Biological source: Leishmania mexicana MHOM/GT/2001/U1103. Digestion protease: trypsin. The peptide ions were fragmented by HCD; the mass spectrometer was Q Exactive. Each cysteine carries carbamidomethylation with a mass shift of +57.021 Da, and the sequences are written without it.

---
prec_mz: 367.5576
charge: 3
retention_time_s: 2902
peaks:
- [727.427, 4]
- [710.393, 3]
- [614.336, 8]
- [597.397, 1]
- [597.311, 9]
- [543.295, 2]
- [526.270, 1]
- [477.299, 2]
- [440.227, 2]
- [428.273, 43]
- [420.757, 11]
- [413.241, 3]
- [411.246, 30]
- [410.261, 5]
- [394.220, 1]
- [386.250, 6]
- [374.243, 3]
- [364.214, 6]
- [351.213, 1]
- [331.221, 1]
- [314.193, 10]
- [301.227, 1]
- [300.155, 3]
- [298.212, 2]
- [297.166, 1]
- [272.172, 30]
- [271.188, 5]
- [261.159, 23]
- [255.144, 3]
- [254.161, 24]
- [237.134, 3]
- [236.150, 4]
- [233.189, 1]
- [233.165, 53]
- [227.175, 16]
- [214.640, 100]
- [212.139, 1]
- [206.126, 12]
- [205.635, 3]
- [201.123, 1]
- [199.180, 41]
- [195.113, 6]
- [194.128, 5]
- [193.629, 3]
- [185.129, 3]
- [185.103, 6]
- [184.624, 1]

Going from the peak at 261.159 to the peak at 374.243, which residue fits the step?
The observed gap, 113.084, agrees with the residue mass of leucine or isoleucine (L/I), 113.084.

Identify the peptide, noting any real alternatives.
FLLIADPRR - confident

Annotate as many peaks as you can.
y2 = 331.221, y3 = 428.273, y3^2 = 214.640, y4 = 543.295, y5 = 614.336, y6 = 727.427, y6^2 = 364.214, y7^2 = 420.757, y8^2 = 477.299, b2 = 261.159, b3 = 374.243, y2-NH3 = 314.193, y3-H2O = 410.261, y3-NH3 = 411.246, y3-NH3^2 = 206.126, y4-NH3 = 526.270, y5-NH3 = 597.311, y6-NH3 = 710.393, a2 = 233.165, IA internal = 185.129, LL-CO internal = 199.180, LL internal = 227.175, PR internal = 254.161, LIA internal = 298.212, IAD internal = 300.155, LIAD internal = 413.241, ADPR internal = 440.227

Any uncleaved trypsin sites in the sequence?
Missed cleavages: 1; C-terminal to R8.

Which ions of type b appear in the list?
b2 and b3.